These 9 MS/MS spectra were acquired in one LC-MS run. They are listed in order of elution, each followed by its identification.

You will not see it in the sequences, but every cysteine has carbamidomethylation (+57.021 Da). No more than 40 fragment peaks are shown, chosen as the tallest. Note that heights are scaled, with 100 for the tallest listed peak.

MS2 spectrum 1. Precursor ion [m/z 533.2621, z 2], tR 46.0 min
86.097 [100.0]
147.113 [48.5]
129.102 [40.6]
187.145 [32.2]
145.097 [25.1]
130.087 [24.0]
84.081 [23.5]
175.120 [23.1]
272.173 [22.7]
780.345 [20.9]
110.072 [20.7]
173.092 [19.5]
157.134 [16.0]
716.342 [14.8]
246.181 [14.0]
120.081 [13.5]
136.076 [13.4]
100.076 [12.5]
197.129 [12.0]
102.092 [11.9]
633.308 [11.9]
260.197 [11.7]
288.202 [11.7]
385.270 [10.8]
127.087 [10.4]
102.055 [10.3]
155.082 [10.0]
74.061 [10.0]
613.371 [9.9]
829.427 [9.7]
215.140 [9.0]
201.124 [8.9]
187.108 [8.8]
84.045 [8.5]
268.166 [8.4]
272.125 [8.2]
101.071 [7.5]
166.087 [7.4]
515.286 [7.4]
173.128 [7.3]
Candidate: ATIM[+15.9949]EDELK (prob. 99%)
Assigned peaks: 147.113 (y1 +K), 260.197 (y2 +L), 633.308 (y5 +EDE), 780.345 (y6 +M[+15.9949]), 173.092 (b2 +AT), 129.102 (y1-H2O), 130.087 (y1-NH3), 716.342 (y6-CH4SO), 829.427 (y7-CH4SO), 155.082 (b2-H2O), 268.166 (b3-H2O), 145.097 (a2), 187.145 (int. TI-CO), 197.129 (int. TI-H2O), 215.140 (int. TI), 74.061 (imm T), 84.045 (imm E-H2O), 84.081 (imm K-NH3), 86.097 (imm L/I), 102.055 (imm E)

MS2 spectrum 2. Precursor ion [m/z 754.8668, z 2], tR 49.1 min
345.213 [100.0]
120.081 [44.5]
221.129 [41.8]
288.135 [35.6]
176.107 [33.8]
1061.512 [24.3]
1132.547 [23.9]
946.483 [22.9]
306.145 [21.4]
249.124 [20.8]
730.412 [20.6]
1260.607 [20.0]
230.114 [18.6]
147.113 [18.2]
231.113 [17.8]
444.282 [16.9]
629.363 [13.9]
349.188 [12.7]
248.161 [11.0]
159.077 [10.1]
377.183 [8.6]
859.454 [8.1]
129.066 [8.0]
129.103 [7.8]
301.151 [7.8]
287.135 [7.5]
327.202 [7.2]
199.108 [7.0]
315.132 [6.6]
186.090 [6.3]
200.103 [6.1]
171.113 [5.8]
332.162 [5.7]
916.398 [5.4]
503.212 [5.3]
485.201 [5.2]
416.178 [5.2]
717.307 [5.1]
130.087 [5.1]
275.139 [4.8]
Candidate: FTGAADSETGQVPTK (prob. 99%)
Assigned peaks: 147.113 (y1 +K), 248.161 (y2 +T), 345.213 (y3 +P), 444.282 (y4 +V), 629.363 (y6 +GQ), 730.412 (y7 +T), 859.454 (y8 +E), 946.483 (y9 +S), 1061.512 (y10 +D), 1132.547 (y11 +A), 1260.607 (y13 +GA), 249.124 (b2 +FT), 306.145 (b3 +G), 377.183 (b4 +A), 129.103 (y1-H2O), 130.087 (y1-NH3), 327.202 (y3-H2O), 231.113 (b2-H2O), 288.135 (b3-H2O), 221.129 (a2), 349.188 (a4), 129.066 (int. GA), 159.077 (int. TG), 171.113 (int. PT-CO), 186.090 (int. GQ), 199.108 (int. PT), 200.103 (int. GAA), 230.114 (int. TGA), 287.135 (int. TGQ), 301.151 (int. TGAA), 315.132 (int. GAAD), 416.178 (int. ETGQ), 120.081 (imm F)

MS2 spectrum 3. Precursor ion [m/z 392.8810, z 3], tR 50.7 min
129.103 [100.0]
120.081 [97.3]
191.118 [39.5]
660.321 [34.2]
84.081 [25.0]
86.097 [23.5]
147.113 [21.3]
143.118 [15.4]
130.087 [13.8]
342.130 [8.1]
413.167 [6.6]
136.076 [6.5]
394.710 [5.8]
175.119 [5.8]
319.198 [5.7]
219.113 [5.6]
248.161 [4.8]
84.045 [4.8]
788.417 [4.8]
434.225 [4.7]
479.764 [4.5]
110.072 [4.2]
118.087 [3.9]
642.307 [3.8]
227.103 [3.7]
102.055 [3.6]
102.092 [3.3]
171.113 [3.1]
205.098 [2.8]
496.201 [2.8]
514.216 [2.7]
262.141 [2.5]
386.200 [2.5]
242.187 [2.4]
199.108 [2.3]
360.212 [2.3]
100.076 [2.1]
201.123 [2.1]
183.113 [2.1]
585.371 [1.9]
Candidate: AFGLKPEDATK (prob. 99%)
Assigned peaks: 147.113 (y1 +K), 248.161 (y2 +T), 319.198 (y3 +A), 434.225 (y4 +D), 660.321 (y6 +PE), 788.417 (y7 +K), 394.710 (y7(2+)), 479.764 (y9(2+) +GL), 219.113 (b2 +AF), 129.103 (y1-H2O), 130.087 (y1-NH3), 642.307 (y6-H2O), 386.200 (y7-NH3(2+)), 191.118 (a2), 143.118 (int. GL-CO), 171.113 (int. GL), 199.108 (int. PE-CO), 205.098 (int. FG), 227.103 (int. PE), 242.187 (int. LK), 342.130 (int. PED), 413.167 (int. PEDA), 514.216 (int. PEDAT), 84.045 (imm E-H2O), 84.081 (imm K-NH3), 86.097 (imm L/I), 102.055 (imm E), 120.081 (imm F)

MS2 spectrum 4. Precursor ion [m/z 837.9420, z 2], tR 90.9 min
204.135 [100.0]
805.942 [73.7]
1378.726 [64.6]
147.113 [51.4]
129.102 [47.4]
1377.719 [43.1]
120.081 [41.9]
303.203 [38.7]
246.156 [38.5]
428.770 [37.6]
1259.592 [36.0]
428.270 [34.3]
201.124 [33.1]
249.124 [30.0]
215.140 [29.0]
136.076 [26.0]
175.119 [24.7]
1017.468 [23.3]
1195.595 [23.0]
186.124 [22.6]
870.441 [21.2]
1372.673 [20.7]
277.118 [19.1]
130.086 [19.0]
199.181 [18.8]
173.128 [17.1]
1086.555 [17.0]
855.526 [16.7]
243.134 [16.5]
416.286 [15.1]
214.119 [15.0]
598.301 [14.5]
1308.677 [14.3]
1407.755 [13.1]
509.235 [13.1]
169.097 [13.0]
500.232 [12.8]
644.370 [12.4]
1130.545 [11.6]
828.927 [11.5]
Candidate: EILNREDM[+15.9949]IELVGK (prob. 99%)
Assigned peaks: 147.113 (y1 +K), 204.135 (y2 +G), 303.203 (y3 +V), 416.286 (y4 +L), 243.134 (b2 +EI), 870.441 (b7), 1017.468 (b8 +M[+15.9949]), 509.235 (b8(2+)), 1130.545 (b9 +I), 1259.592 (b10 +E), 1372.673 (b11 +L), 129.102 (y1-H2O), 130.086 (y1-NH3), 186.124 (y2-H2O), 500.232 (b8-H2O(2+)), 1195.595 (b10-CH4SO), 1308.677 (b11-CH4SO), 1407.755 (b12-CH4SO), 215.140 (a2), 805.942 (precursor-CH4SO(2+)), 828.927 (precursor-H2O(2+))

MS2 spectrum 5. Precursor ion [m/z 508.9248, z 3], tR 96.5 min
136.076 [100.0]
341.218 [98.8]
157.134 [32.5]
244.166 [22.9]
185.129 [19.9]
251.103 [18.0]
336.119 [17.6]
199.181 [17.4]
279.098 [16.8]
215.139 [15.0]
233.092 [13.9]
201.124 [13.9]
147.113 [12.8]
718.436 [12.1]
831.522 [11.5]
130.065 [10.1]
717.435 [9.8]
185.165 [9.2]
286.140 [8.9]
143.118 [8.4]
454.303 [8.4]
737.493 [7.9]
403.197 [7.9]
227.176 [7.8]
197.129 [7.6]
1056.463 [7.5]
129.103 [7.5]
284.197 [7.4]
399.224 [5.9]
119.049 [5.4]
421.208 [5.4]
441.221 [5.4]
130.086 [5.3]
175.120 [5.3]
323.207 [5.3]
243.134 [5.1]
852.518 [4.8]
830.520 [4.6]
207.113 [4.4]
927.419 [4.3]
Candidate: IIEIEDELEHER (prob. 90%)
Assigned peaks: 175.120 (y1 +R), 441.221 (y3 +HE), 927.419 (y7), 1056.463 (y8 +E), 227.176 (b2 +II), 199.181 (a2)

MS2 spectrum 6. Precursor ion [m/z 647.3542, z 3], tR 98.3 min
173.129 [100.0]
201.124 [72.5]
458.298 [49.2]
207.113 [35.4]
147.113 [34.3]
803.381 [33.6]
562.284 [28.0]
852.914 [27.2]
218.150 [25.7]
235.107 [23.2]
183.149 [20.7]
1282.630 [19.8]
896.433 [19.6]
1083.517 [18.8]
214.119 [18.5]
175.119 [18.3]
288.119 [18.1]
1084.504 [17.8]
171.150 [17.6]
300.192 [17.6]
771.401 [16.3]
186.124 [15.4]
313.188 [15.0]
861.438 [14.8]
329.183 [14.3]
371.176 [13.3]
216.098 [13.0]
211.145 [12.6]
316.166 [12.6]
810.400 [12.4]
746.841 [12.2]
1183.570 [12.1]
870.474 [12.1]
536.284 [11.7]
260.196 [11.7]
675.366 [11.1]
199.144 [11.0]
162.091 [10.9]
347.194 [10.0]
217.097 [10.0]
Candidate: TVVVNVELDGNRADPTIK (prob. 90%)
Assigned peaks: 147.113 (y1 +K), 260.196 (y2 +I), 458.298 (y4 +PT), 771.401 (y14(2+)), 870.474 (y16(2+) +VV), 201.124 (b2 +TV), 300.192 (b3 +V), 675.366 (b13-H2O(2+)), 173.129 (a2), 313.188 (int. VVN)

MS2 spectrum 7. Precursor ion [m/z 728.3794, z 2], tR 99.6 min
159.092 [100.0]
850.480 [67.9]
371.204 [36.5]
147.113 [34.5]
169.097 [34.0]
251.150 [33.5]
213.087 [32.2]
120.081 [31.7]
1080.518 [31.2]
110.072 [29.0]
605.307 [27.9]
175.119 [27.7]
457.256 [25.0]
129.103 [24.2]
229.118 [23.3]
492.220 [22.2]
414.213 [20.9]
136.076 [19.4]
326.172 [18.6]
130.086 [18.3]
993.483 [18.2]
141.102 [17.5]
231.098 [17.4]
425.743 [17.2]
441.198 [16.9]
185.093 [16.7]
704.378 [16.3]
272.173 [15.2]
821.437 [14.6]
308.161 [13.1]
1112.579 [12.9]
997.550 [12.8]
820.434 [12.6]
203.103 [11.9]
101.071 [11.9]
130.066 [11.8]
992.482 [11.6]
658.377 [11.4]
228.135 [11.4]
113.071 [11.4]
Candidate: ETLDFPGAEHIVK (prob. 90%)
Assigned peaks: 147.113 (y1 +K), 850.480 (y8), 425.743 (y8(2+)), 997.550 (y9 +F), 1112.579 (y10 +D), 231.098 (b2 +ET), 129.103 (y1-H2O), 130.086 (y1-NH3), 213.087 (b2-H2O), 326.172 (b3-H2O), 441.198 (b4-H2O), 203.103 (a2), 492.220 (int. PGAEH), 605.307 (int. PGAEHI), 110.072 (imm H), 120.081 (imm F)

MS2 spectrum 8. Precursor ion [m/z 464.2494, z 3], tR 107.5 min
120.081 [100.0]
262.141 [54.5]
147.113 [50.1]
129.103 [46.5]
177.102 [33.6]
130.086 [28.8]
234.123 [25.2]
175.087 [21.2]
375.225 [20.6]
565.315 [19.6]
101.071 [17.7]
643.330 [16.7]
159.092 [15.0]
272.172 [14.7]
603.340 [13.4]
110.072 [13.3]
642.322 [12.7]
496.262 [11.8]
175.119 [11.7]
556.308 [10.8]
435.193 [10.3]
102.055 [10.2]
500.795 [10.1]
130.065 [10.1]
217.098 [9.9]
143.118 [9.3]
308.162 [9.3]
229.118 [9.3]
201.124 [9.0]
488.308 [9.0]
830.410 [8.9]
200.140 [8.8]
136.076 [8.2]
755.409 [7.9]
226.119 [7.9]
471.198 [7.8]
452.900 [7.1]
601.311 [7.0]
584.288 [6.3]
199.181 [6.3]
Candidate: NFERLQDLIDK (prob. 99%)
Assigned peaks: 147.113 (y1 +K), 262.141 (y2 +D), 375.225 (y3 +I), 488.308 (y4 +L), 603.340 (y5 +D), 500.795 (y8(2+) +RLQ), 565.315 (b9(2+)), 129.103 (y1-H2O), 130.086 (y1-NH3), 643.330 (b5-NH3), 556.308 (b9-H2O(2+)), 234.123 (a2), 201.124 (int. DL-CO), 229.118 (int. DL), 101.071 (imm Q), 102.055 (imm E), 120.081 (imm F)

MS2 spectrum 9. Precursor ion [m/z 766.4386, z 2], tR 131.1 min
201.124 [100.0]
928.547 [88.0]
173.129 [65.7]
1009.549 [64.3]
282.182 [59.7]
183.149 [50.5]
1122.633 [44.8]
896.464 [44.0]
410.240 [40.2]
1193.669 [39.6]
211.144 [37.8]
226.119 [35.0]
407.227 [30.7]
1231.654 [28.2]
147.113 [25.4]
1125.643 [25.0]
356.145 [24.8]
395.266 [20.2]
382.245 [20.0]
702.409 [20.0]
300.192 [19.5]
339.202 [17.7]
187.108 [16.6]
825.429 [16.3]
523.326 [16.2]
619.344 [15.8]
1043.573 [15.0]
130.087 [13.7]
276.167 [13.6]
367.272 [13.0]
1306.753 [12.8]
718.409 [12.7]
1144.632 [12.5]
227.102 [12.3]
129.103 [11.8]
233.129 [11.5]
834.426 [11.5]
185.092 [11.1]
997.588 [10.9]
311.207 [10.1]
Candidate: GAPLAIIAFRDPYK (prob. 99%)
Assigned peaks: 147.113 (y1 +K), 407.227 (y3 +PY), 825.429 (y6 +FRD), 896.464 (y7 +A), 1009.549 (y8 +I), 1122.633 (y9 +I), 1193.669 (y10 +A), 1306.753 (y11 +L), 702.409 (y12(2+) +P), 226.119 (b3 +GAP), 339.202 (b4 +L), 410.240 (b5 +A), 523.326 (b6 +I), 1125.643 (b11), 129.103 (y1-H2O), 130.087 (y1-NH3), 311.207 (a4), 382.245 (a5), 282.182 (int. APL), 395.266 (int. PLAI)

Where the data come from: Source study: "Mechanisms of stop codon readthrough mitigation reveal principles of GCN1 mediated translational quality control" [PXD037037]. Species listed for the study: Caenorhabditis elegans and Homo sapiens. Proteolytic enzyme: trypsin. These are HCD spectra acquired on Q Exactive HF.